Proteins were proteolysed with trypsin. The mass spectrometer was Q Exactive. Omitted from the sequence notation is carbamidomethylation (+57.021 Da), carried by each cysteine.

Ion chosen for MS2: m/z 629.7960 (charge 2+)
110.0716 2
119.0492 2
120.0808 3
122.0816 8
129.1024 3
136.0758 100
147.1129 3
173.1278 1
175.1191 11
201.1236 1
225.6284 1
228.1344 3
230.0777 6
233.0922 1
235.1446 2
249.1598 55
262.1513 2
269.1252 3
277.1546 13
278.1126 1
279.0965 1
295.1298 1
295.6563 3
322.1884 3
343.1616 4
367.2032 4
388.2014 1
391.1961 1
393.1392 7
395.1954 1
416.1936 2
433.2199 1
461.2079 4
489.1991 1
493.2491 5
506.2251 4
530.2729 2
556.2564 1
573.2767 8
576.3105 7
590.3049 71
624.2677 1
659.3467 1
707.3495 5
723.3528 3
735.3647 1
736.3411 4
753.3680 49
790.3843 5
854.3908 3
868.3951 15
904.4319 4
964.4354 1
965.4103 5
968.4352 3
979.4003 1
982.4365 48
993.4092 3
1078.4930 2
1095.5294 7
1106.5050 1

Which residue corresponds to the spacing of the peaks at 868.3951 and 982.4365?
The peaks are 114.0414 apart, matching asparagine (N) with residue mass 114.0429.

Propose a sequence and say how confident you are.
YLNDYPGNFR
P(correct): 99%
Also possible: n/a

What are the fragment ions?
imm. F (120.0808) | imm. Y (136.0758) | y1+ (175.1191) | int. LN (228.1344) | int. ND (230.0777) | a2+ (249.1598) | int. PGN (269.1252) | b2+ (277.1546) | int. DY (279.0965) | y5++ (295.6563) | y2+ (322.1884) | int. LND (343.1616) | b3+ (391.1961) | int. NDY (393.1392) | int. PGNF (416.1936) | b4-NH3+ (489.1991) | y4+ (493.2491) | b4+ (506.2251) | y5-NH3+ (573.2767) | y5+ (590.3049) | y6-NH3+ (736.3411) | y6+ (753.3680) | y7+ (868.3951) | y8-H2O+ (964.4354) | y8-NH3+ (965.4103) | y8+ (982.4365) | y9-NH3+ (1078.4930) | y9+ (1095.5294)
Looks chimeric with: GAYNM(+15.99)MSNLSR, 2+, precursor 630.28. Ions: y2+ (262.1513) | y5+ (576.3105) | y6+ (707.3495) | y7+ (854.3908) | y8+ (968.4352)